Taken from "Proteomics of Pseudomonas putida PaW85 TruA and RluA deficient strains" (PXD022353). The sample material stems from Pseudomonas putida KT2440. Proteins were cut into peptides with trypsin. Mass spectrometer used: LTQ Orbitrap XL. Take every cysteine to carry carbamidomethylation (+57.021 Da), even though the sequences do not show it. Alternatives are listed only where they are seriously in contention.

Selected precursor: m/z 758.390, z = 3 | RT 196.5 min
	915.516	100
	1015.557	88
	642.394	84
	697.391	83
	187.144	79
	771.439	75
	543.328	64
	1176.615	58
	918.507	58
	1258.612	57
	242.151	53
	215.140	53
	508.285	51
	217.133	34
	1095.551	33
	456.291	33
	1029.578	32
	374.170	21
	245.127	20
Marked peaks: 1015.557 -> y9, 642.394 -> y6, 771.439 -> y7, 543.328 -> y5, 918.507 -> y8, 1258.612 -> b10, 215.140 -> a2, 508.285 -> y9(2+), 217.133 -> int. PF-28, 1095.551 -> b9, 456.291 -> y4, 374.170 -> int. PFE, 245.127 -> int. PF
Match: LEQPHFITEYPFEVSPLAR (confidence 90%)
Elemental formula: C107H157N25O30
Calculated mass: 2272.1528 Da
Backbone bonds with an ion: 7 of 18
Protein's organism: Pseudomonas putida
Neutral mass: 2272.148 Da